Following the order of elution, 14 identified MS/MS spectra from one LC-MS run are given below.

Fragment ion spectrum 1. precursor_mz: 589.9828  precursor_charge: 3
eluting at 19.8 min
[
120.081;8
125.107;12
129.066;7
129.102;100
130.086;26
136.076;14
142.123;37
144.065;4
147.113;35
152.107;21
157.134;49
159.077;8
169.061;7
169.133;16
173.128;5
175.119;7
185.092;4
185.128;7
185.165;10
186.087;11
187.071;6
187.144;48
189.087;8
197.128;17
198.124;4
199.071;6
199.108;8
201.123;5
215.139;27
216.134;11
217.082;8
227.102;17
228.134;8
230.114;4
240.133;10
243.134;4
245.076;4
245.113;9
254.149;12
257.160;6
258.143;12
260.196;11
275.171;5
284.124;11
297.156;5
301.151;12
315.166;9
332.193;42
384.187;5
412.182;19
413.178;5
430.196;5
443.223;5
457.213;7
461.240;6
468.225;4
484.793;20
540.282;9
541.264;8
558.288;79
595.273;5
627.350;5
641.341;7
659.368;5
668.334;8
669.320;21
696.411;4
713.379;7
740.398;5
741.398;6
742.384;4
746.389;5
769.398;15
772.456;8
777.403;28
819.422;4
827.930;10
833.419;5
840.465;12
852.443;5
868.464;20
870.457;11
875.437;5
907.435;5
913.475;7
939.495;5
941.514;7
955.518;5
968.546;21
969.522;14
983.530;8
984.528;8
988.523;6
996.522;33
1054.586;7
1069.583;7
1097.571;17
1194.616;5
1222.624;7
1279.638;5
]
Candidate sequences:
1) LTGAGDRIAGAVQPEGQK (confidence 99%)
PTMs: none; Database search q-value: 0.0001; Stretches of unproven order: G3-A4, G5-D6, R7-A9, G10-A11, V12-Q13
Ion assignments:
y1-H2O: 129.10
y1-NH3: 130.09
y1: 147.11
internal GAG: 186.09
a2: 187.14
b2-H2O: 197.13
b2: 215.14
internal GAV: 228.13
internal TGA: 230.11
b3-H2O: 254.15
y2-H2O: 257.16
y2-NH3: 258.14
y2: 275.17
internal PEG: 284.12
y3-NH3: 315.17
y3: 332.19
internal QPEG: 412.18
y4-H2O: 443.22
y4: 461.24
y5-H2O: 540.28
y5-NH3: 541.26
y5: 558.29
y12^2+: 627.35
y6-H2O: 668.33
y6-NH3: 669.32
y14^2+: 713.38
y16^2+: 777.40
y17-NH3^2+: 819.42
y17^2+: 827.93
y9: 913.48
b11: 983.53
b11 13C: 984.53

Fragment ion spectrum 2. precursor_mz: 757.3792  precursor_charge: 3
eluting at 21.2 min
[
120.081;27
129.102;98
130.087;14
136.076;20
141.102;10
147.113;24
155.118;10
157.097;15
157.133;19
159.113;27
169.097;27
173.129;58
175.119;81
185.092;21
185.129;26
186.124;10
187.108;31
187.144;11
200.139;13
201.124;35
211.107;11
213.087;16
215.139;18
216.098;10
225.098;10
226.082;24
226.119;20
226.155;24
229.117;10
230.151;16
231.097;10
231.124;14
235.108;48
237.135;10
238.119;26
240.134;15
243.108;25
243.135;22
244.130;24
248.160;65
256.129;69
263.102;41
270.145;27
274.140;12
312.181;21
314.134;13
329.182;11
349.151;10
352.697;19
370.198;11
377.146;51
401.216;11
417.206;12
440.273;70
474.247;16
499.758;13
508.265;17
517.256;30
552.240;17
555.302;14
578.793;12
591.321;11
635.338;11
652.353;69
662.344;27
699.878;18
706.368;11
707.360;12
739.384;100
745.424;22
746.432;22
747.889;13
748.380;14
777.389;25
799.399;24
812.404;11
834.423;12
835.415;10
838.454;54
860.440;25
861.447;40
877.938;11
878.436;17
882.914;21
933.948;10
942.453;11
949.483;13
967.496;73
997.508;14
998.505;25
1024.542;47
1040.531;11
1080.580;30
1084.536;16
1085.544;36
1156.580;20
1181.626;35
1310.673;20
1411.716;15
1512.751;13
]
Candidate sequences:
1) VSSLENQTTETIEVSPDKHR (confidence 99%)
PTMs: none; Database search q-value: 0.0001; Stretches of unproven order: V1-S2, N6-T8
Ion assignments:
a2: 159.11
b2-H2O: 169.10
y1: 175.12
b2: 187.11
b3-H2O: 256.13
b3: 274.14
y2: 312.18
y6^2+: 370.20
y3: 440.27
y4: 555.30
y10^2+: 591.32
y5: 652.35
y12^2+: 706.37
y6: 739.38
y13-H2O^2+: 747.89
y13-NH3^2+: 748.38
y14-NH3^2+: 812.40
y7: 838.45
y15^2+: 877.94
y15^2+ 13C: 878.44
y16-NH3^2+: 933.95
y16^2+: 942.45
y8-H2O: 949.48
y8: 967.50
y9: 1080.58
y10: 1181.63
y11: 1310.67
y12: 1411.72

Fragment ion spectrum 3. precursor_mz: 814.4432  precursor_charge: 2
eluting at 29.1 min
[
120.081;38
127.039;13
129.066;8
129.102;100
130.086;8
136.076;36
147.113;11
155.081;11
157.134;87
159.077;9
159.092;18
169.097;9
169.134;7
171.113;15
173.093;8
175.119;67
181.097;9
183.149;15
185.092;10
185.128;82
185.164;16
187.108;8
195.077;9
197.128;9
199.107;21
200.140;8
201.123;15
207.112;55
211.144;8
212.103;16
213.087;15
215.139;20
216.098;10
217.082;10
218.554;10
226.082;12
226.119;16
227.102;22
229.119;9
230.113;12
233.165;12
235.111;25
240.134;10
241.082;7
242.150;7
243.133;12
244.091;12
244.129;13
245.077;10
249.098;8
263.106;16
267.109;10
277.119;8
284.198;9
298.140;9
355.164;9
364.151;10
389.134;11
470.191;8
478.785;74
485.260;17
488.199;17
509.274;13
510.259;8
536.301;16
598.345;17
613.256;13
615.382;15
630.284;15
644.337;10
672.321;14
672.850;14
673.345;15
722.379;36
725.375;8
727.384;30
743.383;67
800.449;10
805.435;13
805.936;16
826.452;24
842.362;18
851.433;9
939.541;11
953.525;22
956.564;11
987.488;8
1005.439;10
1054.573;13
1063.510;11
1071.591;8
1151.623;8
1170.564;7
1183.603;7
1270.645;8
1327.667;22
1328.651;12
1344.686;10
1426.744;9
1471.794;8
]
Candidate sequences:
1) AIVGSEDIVEINGRR (confidence 85%)
2) other (confidence 15%)
PTMs: none; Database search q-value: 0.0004; Stretches of unproven order: A1-I2, S5-E6, I8-R14
Ion assignments:
a2: 157.13
y1: 175.12
b2: 185.13
internal VGS-H2O: 226.12
internal VGS: 244.13
b3: 284.20
y8^2+: 478.79
y4-NH3: 485.26
y9^2+: 536.30
y5-NH3: 598.35
y11^2+: 644.34
b7: 672.32
y12^2+: 672.85
y12^2+ 13C: 673.35
y13^2+: 722.38
b14^2+: 727.38
prec-H2O^2+: 805.44
prec-NH3^2+: 805.94
y7-NH3: 826.45
y8-NH3: 939.54
y8: 956.56
y9-NH3: 1054.57
y9: 1071.59
y10-NH3: 1183.60
y11-NH3: 1270.65
y12-NH3: 1327.67
y12: 1344.69

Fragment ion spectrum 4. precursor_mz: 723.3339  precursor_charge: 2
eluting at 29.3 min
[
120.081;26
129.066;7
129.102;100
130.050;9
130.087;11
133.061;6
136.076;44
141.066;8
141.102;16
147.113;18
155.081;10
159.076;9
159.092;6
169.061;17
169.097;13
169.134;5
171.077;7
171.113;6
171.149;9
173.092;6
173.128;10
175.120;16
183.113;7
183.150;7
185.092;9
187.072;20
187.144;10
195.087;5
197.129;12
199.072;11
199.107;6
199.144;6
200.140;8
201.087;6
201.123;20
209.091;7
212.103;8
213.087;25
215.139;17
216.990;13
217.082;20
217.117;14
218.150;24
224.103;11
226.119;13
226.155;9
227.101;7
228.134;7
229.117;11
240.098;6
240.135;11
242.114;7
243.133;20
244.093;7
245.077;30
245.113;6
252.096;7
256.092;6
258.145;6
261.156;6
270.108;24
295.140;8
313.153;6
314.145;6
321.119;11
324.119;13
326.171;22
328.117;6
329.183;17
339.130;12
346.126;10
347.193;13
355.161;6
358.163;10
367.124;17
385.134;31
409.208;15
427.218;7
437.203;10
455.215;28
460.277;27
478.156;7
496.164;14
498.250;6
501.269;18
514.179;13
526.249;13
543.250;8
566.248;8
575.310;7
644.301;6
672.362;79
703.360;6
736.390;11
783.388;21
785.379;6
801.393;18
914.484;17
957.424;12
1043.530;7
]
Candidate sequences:
1) EGTDELEPDLEAK (confidence 99%)
PTMs: none; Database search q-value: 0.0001; Stretches of unproven order: E1-G2, T3-D4
Ion assignments:
y1-H2O: 129.10
y1-NH3: 130.09
y1: 147.11
a2: 159.08
b2-H2O: 169.06
b2: 187.07
y2-H2O: 200.14
y2-NH3: 201.12
y2: 218.15
b3-H2O: 270.11
internal PDL: 326.17
internal TDE-H2O: 328.12
y3-H2O: 329.18
internal TDE: 346.13
y3: 347.19
internal DEL: 358.16
b4-H2O: 385.13
internal LEPD: 455.22
y4: 460.28
b5-H2O: 514.18
internal PDLEA: 526.25
y5: 575.31
y6: 672.36
y7-H2O: 783.39
y7: 801.39
y8: 914.48
y9: 1043.53

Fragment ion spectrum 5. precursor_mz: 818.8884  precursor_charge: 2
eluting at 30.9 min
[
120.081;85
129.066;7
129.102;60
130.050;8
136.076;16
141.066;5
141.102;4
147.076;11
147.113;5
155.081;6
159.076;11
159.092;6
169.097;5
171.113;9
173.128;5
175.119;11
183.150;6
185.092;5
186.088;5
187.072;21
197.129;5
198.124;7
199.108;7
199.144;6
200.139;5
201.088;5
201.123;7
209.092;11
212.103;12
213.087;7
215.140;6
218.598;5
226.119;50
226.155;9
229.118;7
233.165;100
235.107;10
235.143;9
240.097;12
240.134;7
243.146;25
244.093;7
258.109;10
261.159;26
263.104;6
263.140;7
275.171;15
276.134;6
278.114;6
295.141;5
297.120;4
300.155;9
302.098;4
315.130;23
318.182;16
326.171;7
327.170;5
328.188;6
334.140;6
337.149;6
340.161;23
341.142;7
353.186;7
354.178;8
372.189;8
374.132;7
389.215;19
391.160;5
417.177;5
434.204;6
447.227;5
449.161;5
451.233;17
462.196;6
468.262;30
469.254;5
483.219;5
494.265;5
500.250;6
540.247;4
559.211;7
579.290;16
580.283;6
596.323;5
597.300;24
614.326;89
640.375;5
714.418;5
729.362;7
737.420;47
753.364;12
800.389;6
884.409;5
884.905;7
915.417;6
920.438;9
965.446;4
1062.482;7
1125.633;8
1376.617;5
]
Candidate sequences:
1) FIGEQFDADPQNKQ (confidence 90%)
PTMs: none; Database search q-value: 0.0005; Stretches of unproven order: F1-I2, A8-D9, P10-Q11
Ion assignments:
imm F: 120.08
y1-H2O: 129.07
y1-NH3: 130.05
y1: 147.08
a2: 233.17
b2-H2O: 243.15
b2: 261.16
y2: 275.17
internal GEQ-H2O: 297.12
internal IGE: 300.16
internal DAD: 302.10
internal GEQ: 315.13
b3: 318.18
internal FDA: 334.14
internal PQN: 340.16
y3-NH3: 372.19
y3: 389.22
internal QFD: 391.16
b4: 447.23
internal GEQF: 462.20
y4-NH3: 500.25
y5-NH3: 597.30
y5: 614.33
y7: 800.39
y8: 915.42
y9: 1062.48
y12: 1376.62

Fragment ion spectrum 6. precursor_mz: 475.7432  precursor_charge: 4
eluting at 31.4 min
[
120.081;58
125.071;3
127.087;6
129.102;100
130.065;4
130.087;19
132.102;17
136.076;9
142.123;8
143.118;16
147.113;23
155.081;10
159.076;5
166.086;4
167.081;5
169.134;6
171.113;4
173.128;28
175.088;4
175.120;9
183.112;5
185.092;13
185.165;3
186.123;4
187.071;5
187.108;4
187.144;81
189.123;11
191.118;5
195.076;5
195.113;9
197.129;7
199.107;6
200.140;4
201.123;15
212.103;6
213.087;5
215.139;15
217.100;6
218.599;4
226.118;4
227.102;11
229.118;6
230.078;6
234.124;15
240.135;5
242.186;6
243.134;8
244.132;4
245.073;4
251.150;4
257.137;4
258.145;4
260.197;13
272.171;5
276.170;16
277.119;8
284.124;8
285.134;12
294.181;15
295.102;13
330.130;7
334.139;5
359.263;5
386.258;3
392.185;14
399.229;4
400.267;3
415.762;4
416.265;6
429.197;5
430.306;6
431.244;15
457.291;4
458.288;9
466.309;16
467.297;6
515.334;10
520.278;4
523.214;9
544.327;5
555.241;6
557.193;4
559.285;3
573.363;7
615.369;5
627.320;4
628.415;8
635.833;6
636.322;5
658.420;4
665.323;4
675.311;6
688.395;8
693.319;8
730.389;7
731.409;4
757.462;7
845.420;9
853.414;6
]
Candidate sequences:
1) TIDPNGSKELDDAIHFK (confidence 99%)
PTMs: none; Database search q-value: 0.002; Stretches of unproven order: T1-I2, D3-L10
Ion assignments:
imm F: 120.08
y1-H2O: 129.10
y1-NH3: 130.09
y1: 147.11
a2: 187.14
b2-H2O: 197.13
b2: 215.14
y6^3+: 244.13
y2-H2O: 276.17
y2: 294.18
y3: 431.24
y4: 544.33
y5: 615.37
y6: 730.39
y7: 845.42

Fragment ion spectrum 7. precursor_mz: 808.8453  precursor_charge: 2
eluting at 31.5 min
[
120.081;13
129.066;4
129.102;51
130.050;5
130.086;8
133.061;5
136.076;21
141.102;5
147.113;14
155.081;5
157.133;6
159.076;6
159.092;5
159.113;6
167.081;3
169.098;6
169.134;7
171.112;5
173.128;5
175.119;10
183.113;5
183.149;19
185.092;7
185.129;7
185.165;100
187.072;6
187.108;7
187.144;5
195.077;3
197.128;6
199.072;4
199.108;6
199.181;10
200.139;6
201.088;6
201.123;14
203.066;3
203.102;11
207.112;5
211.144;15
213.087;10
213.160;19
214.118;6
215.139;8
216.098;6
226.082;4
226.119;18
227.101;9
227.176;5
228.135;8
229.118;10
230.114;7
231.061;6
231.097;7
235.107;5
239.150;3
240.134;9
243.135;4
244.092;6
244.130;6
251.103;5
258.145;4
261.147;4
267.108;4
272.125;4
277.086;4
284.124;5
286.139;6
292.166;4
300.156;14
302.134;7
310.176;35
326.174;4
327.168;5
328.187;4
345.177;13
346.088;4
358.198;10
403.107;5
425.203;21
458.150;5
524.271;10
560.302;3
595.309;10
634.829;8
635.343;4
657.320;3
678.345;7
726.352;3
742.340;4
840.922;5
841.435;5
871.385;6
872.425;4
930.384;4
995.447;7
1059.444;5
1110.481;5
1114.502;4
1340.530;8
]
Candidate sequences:
1) VIDDDGMEM[Oxidation]AVDYK (confidence 90%)
2) VIDDDGM[Oxidation]EMAVDYK (confidence 5%)
The peaks do not settle the modification site.
PTMs: oxidation on M9; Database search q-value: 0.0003; Stretches of unproven order: V1-I2, G6-M7
Ion assignments for the leading candidate:
y1-H2O: 129.10
y1-NH3: 130.09
imm Y: 136.08
y1: 147.11
a2: 185.17
b2: 213.16
internal AVD: 286.14
y2-H2O: 292.17
y2: 310.18
b3: 328.19
internal DDD: 346.09
internal DDDG: 403.11
y3: 425.20
y4: 524.27
y5: 595.31
y6-CH4SO: 678.35
y6: 742.34
y7: 871.39
y9-CH4SO: 995.45
y9: 1059.44
y10-CH4SO: 1110.48
y12-CH4SO: 1340.53

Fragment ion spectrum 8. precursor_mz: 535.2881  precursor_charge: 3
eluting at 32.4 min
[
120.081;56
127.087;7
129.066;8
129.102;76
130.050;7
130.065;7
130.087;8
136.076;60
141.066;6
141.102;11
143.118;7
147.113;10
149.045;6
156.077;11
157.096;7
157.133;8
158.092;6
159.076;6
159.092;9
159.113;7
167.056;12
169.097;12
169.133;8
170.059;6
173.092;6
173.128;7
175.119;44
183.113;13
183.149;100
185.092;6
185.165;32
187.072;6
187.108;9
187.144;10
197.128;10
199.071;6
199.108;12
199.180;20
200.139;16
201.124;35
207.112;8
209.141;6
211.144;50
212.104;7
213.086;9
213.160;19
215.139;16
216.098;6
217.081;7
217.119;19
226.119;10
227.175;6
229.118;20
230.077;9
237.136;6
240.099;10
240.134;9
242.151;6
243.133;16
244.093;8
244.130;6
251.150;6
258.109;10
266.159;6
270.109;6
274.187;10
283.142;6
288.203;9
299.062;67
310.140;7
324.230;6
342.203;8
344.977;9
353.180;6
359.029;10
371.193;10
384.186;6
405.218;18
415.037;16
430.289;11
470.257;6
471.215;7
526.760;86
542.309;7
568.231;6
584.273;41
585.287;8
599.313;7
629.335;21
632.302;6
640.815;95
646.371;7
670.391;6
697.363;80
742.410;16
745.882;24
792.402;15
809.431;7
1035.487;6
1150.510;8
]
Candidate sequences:
1) LPLLDNEYSERVR (confidence 99%)
PTMs: none; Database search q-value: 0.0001; Stretches of unproven order: N6-E7, S9-E10
Ion assignments:
imm Y: 136.08
y1-NH3: 158.09
y1: 175.12
a2: 183.15
internal SE-H2O: 199.07
internal LL-CO: 199.18
internal LD-CO: 201.12
b2: 211.14
internal NE-CO: 216.10
internal SE: 217.08
internal LL: 227.18
internal LD: 229.12
internal DN: 230.08
internal NE: 244.09
y2: 274.19
b3: 324.23
internal LLD: 342.20
y6^2+: 405.22
y3: 430.29
y8^2+: 526.76
y4-NH3: 542.31
y9^2+: 584.27
y5-NH3: 629.34
y10-NH3^2+: 632.30
y10^2+: 640.82
y5: 646.37
y11^2+: 697.36
y12^2+: 745.88
y6-NH3: 792.40
y6: 809.43
y8-NH3: 1035.49
y9-NH3: 1150.51

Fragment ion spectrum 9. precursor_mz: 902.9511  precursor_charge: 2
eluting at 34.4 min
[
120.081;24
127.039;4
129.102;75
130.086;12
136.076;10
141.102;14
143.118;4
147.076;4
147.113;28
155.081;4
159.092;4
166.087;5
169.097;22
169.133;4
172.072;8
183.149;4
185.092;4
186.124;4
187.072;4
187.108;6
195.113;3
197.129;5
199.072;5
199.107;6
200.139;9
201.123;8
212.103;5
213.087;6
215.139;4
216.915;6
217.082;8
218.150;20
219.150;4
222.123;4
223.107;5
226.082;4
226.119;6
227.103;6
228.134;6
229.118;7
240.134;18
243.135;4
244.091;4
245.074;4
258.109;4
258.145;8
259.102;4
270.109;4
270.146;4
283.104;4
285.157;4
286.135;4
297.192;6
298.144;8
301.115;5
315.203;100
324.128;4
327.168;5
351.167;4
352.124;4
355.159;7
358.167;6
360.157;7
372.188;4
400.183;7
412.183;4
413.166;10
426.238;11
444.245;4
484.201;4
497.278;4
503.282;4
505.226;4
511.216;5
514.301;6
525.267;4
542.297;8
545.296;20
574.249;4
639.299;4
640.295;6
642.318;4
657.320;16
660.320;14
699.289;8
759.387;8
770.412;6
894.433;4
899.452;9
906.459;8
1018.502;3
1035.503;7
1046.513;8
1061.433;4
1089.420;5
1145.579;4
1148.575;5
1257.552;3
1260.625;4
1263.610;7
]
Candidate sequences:
1) KENGLDIEFVDTEPAK (confidence 99%)
PTMs: none; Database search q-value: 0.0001; Stretches of unproven order: K1-E2, G4-L5
Ion assignments:
imm F: 120.08
y1-H2O: 129.10
y1-NH3: 130.09
internal PA-CO: 141.10
y1: 147.11
internal PA: 169.10
internal NG: 172.07
internal DT-H2O: 199.07
internal EP-CO: 199.11
y2-H2O: 200.14
y2-NH3: 201.12
internal IE-CO: 215.14
internal DT: 217.08
y2: 218.15
internal EN-H2O: 226.08
internal EP: 227.10
internal LD: 229.12
b2-H2O: 240.13
internal IE: 243.14
internal EN: 244.09
b2: 258.15
internal ENG-H2O: 283.10
internal NGL: 285.16
y3-H2O: 297.19
internal ENG: 301.12
y3: 315.20
b3-NH3: 355.16
b3: 372.19
internal NGLD: 400.18
b4-NH3: 412.18
y4-H2O: 426.24
y4: 444.25
internal DIEF: 505.23
a5: 514.30
b5-NH3: 525.27
b5: 542.30
y5: 545.30
b6-NH3: 640.30
y6-H2O: 642.32
b6: 657.32
y6: 660.32
y7: 759.39
b7: 770.41
prec-NH3^2+: 894.43
b8: 899.45
y8: 906.46
y9: 1035.50
b9: 1046.51
b10: 1145.58
y10: 1148.58
b11: 1260.63
y11: 1263.61

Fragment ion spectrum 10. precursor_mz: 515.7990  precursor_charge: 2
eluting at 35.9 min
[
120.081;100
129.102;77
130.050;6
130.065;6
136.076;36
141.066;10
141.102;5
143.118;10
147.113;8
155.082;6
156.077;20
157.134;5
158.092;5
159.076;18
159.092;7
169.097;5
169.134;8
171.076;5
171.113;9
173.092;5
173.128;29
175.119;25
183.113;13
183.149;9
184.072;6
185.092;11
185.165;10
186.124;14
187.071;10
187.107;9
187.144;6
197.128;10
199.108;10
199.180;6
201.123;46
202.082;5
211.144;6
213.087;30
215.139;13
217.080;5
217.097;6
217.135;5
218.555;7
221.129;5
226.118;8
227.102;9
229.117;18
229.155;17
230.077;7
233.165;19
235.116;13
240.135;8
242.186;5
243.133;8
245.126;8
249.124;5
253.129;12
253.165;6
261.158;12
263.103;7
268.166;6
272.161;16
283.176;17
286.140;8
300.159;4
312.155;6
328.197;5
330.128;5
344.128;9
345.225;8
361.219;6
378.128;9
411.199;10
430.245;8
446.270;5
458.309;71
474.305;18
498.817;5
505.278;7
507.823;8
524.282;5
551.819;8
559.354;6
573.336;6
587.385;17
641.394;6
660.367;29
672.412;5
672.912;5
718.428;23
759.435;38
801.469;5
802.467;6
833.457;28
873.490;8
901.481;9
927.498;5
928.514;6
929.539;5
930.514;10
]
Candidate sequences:
1) TGIVSDIRGL (confidence 99%)
PTMs: none; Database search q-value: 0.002; Stretches of unproven order: R8-L10
Ion assignments:
b2-H2O: 141.07
b2: 159.08
y2-H2O: 171.11
b3: 272.16
y3-NH3: 328.20
y3: 345.23
y4: 458.31
y5: 573.34
y6: 660.37
y7: 759.44
y9: 929.54

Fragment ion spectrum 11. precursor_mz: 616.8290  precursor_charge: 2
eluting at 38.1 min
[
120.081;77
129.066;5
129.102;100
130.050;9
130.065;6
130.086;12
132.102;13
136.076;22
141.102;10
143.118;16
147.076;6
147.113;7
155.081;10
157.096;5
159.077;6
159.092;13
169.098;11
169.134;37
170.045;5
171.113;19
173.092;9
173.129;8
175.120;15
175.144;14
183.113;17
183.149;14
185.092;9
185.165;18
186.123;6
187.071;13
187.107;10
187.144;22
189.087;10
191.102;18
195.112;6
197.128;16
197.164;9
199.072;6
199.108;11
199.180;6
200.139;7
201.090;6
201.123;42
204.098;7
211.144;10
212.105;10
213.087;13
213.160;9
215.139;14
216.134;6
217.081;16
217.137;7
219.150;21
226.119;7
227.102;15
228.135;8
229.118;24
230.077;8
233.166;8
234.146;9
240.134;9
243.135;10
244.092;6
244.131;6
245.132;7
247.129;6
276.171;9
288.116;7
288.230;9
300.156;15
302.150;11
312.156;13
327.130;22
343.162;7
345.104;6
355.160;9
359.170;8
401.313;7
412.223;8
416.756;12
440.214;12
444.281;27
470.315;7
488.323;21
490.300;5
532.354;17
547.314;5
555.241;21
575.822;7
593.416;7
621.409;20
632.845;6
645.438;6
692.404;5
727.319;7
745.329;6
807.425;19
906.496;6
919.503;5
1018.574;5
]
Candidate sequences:
1) EVPVDFTPLSK as its M+1 isotope (confidence 85%)
2) other (confidence 15%)
PTMs: none; Stretches of unproven order: E1-V2, F6-T7, P8-L9
Ion assignments:
imm F: 120.08
y1-H2O: 129.10
y1-NH3: 130.09
y1: 147.11
a2: 201.12
y2-H2O: 216.13
b2: 229.12
y2: 234.15
y4: 444.28
y6: 692.40
y7: 807.43
y8: 906.50

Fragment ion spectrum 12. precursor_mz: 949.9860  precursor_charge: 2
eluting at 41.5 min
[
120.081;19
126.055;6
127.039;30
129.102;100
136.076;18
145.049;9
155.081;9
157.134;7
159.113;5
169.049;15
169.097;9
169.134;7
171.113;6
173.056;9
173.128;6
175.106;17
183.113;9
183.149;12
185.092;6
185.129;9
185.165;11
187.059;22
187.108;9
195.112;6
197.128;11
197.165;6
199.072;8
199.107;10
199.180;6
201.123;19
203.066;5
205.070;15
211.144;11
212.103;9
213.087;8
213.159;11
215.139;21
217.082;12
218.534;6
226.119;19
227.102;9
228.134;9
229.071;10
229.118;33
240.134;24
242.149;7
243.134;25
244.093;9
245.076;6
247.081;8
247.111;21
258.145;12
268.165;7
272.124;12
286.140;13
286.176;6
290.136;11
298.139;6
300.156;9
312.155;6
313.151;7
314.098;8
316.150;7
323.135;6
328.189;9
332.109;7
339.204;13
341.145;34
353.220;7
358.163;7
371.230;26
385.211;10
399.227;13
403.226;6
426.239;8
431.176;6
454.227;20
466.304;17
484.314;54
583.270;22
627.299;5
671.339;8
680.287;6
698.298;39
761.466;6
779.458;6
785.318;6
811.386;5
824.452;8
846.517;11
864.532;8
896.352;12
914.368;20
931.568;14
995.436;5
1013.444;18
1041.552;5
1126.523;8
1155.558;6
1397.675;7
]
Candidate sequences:
1) IEKIPGGEIEDSEVLDGV (confidence 90%)
PTMs: none; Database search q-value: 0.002; Stretches of unproven order: I1-E2, P5-E8, I9-E13, G17-V18
Ion assignments:
y2: 175.11
a2: 215.14
b2: 243.13
y3-H2O: 272.12
y3: 290.14
b3-H2O: 353.22
b3: 371.23
y4-H2O: 385.21
y4: 403.23
b4-H2O: 466.30
b4: 484.31
b8: 824.45
b13: 1397.68

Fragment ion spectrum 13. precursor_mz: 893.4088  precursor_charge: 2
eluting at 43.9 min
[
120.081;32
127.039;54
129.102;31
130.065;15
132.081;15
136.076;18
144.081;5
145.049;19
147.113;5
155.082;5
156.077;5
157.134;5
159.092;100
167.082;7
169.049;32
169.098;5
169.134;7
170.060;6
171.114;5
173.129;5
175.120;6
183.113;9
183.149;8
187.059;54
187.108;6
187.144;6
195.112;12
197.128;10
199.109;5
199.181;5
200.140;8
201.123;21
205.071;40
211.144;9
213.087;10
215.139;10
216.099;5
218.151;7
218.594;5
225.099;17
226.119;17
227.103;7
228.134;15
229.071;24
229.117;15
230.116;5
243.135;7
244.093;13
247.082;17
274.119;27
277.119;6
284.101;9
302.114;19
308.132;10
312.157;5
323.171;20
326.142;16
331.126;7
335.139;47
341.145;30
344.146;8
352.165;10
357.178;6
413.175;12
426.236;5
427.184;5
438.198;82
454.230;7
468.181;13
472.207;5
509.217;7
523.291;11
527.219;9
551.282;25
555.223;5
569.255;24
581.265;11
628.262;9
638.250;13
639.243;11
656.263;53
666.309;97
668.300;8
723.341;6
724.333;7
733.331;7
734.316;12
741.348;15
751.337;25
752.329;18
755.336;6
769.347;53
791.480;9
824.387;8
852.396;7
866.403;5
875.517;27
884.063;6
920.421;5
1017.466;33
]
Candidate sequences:
1) TSHSNELPPQDIDWF (confidence 99%)
PTMs: none; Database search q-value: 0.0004; Stretches of unproven order: T1-H3, P9-D13, W14-F15
Ion assignments:
imm F: 120.08
imm W: 159.09
b3-H2O: 308.13
internal PPQ: 323.17
b3: 326.14
internal SNE: 331.13
internal PQD: 341.15
internal DID: 344.15
y2: 352.17
internal NEL: 357.18
b4: 413.18
internal PPQD: 438.20
internal NELP: 454.23
internal HSNE: 468.18
internal QDID: 472.21
b5-H2O: 509.22
b5: 527.22
internal PPQDI: 551.28
internal PQDID: 569.26
b6-H2O: 638.25
b6-NH3: 639.24
b6: 656.26
internal PPQDID: 666.31
a7: 741.35
b7-H2O: 751.34
b7-NH3: 752.33
internal PQDIDW: 755.34
b7: 769.35
b8: 866.40
y7: 920.42
y8: 1017.47

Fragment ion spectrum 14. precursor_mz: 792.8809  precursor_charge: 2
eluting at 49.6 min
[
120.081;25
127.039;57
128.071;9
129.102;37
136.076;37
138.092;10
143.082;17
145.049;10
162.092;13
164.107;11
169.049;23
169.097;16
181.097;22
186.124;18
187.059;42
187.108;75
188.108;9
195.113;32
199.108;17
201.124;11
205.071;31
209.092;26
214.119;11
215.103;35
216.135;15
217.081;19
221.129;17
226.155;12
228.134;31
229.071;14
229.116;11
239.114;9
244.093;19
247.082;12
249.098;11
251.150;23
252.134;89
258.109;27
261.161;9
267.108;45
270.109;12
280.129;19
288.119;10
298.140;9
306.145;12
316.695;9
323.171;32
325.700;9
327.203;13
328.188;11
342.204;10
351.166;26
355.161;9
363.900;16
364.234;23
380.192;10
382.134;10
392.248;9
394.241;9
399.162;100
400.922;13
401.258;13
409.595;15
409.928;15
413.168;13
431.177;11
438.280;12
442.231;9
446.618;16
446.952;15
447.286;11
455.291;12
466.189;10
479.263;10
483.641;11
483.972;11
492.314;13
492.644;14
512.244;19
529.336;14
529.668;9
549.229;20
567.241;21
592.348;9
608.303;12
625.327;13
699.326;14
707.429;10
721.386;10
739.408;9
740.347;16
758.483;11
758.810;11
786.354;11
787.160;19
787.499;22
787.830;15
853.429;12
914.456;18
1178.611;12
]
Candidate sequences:
1) EPAADTFLDLLHEN (confidence 90%)
PTMs: none; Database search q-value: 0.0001; Stretches of unproven order: E1-A3, A4-F7, H12-N14
Ion assignments:
imm F: 120.08
a2: 199.11
b2-H2O: 209.09
y2-H2O: 244.09
b3-H2O: 280.13
b3: 298.14
b4-H2O: 351.17
y3-NH3: 382.13
y3: 399.16
b5-H2O: 466.19
y4: 512.24
b6-H2O: 567.24
y5-NH3: 608.30
y5: 625.33
y6: 740.35
y7: 853.43

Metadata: Sample details: organism: Alternaria alternata; material: resting conidia. Digestion enzyme: trypsin. The measurements were made on Q Exactive.